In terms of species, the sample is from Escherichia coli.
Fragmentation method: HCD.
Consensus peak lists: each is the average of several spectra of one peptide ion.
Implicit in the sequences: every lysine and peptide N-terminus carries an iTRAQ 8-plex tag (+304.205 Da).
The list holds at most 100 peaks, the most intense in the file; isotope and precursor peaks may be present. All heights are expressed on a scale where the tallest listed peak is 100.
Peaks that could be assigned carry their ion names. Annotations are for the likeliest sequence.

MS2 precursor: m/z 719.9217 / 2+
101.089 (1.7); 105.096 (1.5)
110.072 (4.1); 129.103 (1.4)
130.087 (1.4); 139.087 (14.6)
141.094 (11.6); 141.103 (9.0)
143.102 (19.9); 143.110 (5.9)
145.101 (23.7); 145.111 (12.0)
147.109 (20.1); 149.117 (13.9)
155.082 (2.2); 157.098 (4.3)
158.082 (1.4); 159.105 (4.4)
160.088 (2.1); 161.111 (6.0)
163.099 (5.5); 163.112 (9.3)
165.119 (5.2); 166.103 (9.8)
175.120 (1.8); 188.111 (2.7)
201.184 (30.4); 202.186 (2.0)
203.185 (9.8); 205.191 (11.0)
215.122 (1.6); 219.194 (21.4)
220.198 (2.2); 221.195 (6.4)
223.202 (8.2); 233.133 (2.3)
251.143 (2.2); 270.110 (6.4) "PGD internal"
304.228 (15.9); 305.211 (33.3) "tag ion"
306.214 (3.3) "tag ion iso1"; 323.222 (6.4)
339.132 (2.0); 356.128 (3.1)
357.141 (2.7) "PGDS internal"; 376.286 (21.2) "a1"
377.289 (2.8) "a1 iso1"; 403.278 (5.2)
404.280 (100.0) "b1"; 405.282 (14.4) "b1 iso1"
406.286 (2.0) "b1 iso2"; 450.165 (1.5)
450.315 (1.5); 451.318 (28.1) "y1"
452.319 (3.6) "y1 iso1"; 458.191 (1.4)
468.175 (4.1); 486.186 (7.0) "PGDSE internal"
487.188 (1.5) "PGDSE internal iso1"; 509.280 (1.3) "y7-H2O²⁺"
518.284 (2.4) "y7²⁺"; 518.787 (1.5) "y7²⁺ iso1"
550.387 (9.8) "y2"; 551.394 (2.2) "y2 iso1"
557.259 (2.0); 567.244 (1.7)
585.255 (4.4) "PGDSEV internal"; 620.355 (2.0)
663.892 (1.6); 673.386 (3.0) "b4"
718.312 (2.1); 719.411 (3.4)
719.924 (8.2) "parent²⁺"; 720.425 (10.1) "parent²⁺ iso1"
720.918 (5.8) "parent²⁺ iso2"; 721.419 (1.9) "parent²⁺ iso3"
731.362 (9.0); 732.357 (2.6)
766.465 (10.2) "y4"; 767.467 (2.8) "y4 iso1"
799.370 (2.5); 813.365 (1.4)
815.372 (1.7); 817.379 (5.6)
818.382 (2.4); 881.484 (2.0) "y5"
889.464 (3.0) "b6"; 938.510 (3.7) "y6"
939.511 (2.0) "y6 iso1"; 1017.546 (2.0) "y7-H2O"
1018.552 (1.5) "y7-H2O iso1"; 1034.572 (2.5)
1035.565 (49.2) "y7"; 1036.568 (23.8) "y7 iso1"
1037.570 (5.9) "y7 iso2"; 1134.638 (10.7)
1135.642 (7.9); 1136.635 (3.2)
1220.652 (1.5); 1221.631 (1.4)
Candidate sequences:
1) VPGDSEVK (firm)
Elemental formula: C49[13C]14H107N15[15N]2O20; Theoretical neutral mass: 1437.8289 Da; Explained intensity: 49%; From protein: Protein translocase subunit SecD (secD, P0AG90); Protein positions: 298-305; Protein's organism: Escherichia coli; Order taken from the database: S5-E6